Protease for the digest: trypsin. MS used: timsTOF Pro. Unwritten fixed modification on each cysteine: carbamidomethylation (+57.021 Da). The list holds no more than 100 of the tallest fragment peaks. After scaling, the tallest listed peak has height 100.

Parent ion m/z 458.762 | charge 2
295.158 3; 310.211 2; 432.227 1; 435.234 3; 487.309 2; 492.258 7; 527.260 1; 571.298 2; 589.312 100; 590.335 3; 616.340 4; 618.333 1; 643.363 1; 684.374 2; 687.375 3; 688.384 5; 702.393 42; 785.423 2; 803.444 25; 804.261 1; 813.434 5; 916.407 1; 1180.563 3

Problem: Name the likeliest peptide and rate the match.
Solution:
1. ITLPGYPR (firm)

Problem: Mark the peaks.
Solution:
  435.234 y3
  492.258 y4
  589.312 y5
  295.158 y5^2+
  702.393 y6
  803.444 y7
  785.423 y7-18
  310.211 b3-18

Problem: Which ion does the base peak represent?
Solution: Peak m/z 589.312 -> y5: the last 5 residues (PGYPR), charge 1+.

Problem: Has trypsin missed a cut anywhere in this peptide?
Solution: Missed sites: 0.

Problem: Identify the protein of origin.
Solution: Uncharacterized protein (L917_07008, W2LCP9), residues 1663 to 1670 (other genes whose proteins hold it: 4).

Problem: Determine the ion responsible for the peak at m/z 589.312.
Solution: m/z 589.312 is assigned as y5, that is, the last 5 residues (PGYPR), charge 1+.